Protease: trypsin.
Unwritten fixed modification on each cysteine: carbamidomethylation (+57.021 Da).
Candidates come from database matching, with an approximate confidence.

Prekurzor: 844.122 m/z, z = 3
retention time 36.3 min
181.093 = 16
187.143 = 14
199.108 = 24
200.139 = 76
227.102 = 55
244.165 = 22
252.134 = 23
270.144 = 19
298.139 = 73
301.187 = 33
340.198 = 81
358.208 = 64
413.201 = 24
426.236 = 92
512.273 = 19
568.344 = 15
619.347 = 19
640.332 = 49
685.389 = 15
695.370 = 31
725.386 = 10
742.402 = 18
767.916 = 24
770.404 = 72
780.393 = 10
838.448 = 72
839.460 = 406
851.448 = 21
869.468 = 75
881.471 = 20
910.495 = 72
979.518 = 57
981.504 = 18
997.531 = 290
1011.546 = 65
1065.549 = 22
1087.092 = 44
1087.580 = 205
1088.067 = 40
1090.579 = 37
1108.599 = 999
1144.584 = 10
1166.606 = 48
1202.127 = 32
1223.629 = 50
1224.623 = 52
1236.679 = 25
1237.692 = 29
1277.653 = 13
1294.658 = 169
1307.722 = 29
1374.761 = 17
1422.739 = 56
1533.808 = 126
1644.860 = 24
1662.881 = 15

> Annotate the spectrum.
y2 (244.165), y3 (301.187), y7 (685.389), y8 (742.402), y9 (839.460), y10 (910.495), y11 (1011.546), y12 (1108.599), y13 (1236.679), y14 (1307.722), y16 (1533.808), y22++ (1087.092), b2 (200.139), b4 (358.208), b6 (568.344), b8 (770.404), b9 (869.468), b10 (997.531), b12 (1223.629), b13 (1294.658), b14 (1422.739), y8-NH3 (725.386), y12-H2O (1090.579), y17-NH3 (1644.860), b4-H2O (340.198), b9-H2O (851.448), b9-H2O++ (426.236), b10-H2O (979.518), b13-NH3 (1277.653), precursor-NH3+++ (838.448), int(TP) (199.108), int(PE) (227.102), int(PGP) (252.134), int(PTA) (270.144), int(PEA) (298.139), int(PLSD) (413.201), int(PLSDV) (512.273), int(PLSDVQ) (640.332), b12 isotope (1224.623), y13 isotope (1237.692)

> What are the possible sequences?
1. KAGTPLSDVQPEAKPTAPGPSSLGPK [99%]

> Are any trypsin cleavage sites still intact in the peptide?
Number missed: 1, directly after K1.